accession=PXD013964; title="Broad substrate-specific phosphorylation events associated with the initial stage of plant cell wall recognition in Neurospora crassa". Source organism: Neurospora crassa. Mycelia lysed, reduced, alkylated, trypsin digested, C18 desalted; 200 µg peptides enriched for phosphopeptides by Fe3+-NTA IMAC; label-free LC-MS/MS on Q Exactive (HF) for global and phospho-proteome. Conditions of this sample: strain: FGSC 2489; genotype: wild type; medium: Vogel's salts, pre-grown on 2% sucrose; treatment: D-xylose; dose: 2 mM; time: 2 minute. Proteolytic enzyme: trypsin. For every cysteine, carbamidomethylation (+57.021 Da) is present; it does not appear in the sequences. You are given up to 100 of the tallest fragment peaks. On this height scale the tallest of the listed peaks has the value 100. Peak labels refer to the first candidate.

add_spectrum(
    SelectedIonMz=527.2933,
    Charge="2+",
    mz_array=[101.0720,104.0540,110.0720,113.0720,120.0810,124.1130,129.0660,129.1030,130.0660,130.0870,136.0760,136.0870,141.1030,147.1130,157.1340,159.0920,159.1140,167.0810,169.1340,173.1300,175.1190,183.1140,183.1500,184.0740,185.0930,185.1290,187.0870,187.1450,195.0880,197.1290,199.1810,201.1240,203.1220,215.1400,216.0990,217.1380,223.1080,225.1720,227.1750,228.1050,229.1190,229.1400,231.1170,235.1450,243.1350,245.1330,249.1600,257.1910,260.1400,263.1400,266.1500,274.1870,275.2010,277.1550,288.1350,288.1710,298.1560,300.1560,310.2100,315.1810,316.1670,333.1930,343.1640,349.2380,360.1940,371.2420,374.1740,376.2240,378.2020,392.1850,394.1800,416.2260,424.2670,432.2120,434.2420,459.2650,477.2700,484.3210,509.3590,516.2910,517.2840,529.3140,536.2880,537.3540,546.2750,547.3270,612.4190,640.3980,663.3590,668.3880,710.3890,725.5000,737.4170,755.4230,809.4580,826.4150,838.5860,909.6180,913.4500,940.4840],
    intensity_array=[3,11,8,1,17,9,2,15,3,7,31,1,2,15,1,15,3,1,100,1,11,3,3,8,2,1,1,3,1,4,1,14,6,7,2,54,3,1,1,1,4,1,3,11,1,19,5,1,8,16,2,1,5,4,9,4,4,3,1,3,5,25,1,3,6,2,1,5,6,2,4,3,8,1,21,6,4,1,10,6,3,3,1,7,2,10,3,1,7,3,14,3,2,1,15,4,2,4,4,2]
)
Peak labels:
147.1130: y1 +K
333.1930: y2 +W
434.2420: y3 +T
547.3270: y4 +L
710.3890: y5 +Y
809.4580: y6 +V
245.1330: b2 +LM
129.1030: y1-H2O
130.0870: y1-NH3
315.1810: y2-H2O
316.1670: y2-NH3
416.2260: y3-H2O
529.3140: y4-H2O
217.1380: a2
360.1940: internal-YLT-H2O
376.2240: internal-VYL
378.2020: internal-YLT
394.1800: internal-MVY
477.2700: internal-VYLT
104.0540: immonium M
136.0760: immonium Y
159.0920: immonium W
Proposed sequence: LMVYLTWK 99%
Modifications: none; Chemical formula: C52H80N10O11S; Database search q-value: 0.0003; Species: Neurospora crassa; Order not shown by the fragments: L1-M2